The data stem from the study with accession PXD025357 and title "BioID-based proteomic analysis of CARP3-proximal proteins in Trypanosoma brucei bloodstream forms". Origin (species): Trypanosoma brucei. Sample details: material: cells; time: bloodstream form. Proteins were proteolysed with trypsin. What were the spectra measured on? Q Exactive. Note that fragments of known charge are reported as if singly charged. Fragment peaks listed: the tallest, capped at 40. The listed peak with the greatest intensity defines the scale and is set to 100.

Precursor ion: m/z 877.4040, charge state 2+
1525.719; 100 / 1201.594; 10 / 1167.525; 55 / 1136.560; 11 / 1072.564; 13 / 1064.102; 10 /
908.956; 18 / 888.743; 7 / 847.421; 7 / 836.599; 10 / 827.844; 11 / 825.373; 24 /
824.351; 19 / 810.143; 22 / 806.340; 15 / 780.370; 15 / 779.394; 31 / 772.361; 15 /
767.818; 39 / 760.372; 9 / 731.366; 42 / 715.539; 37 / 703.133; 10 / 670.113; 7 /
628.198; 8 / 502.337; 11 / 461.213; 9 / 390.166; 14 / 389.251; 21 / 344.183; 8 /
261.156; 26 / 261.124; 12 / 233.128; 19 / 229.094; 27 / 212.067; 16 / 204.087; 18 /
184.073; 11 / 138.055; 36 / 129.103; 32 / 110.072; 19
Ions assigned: y13 (1525.719), y1-18 (129.103), b2 (229.094), y2 (261.156), y3 (389.251), b2-17 (212.067), int. PYE (390.166), y10-64 (1072.564), y10 (1136.560), y4 (502.337)
Peptide: NNPYEGM(ox)TAEEIKNK 90%
Calculated monoisotopic mass: 1752.7989 Da | Mass error: -3.1 ppm | Explained intensity: 33% | Bonds covered: 5 of 14 | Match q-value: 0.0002 | Measured neutral mass: 1752.793 Da